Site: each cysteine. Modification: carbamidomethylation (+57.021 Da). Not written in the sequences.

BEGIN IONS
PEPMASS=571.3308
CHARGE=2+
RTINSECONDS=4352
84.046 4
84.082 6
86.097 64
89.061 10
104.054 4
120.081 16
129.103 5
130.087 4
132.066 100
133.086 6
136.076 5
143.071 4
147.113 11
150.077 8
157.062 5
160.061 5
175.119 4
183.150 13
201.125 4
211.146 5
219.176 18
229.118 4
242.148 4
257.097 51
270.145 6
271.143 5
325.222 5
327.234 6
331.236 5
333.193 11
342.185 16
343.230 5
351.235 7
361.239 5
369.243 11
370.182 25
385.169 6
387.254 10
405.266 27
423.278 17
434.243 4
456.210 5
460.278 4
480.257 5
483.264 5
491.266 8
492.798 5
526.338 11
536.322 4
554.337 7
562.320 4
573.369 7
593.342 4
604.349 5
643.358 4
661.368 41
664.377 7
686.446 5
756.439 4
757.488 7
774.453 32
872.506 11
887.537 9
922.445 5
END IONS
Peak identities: 84.046 is immonium E-18, 84.082 is immonium K-17, 86.097 is immonium L/I, 129.103 is y1-18, 130.087 is y1-17, 147.113 is y1, 157.062 is b1, 242.148 is a2, 270.145 is b2, 331.236 is y3, 385.169 is b3, 456.210 is b4, 460.278 is y4, 562.320 is precursor-18^2+, 573.369 is y5, 664.377 is b6-18, 686.446 is y6, 757.488 is y7, 872.506 is y8
Call: (fo)-QLDALLEALK
How sure: 0.75
Runners-up: other 0.25
Neutral mass: 1140.647 Da

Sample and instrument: The analysed material came from Homo sapiens. Conditions of this sample: material: kidney biopsy, formalin-fixed paraffin-embedded; clinical group: focal segmental glomerulosclerosis (children). The proteins were cleaved with trypsin. The instrument was Q Exactive HF, and the fragmentation method was HCD.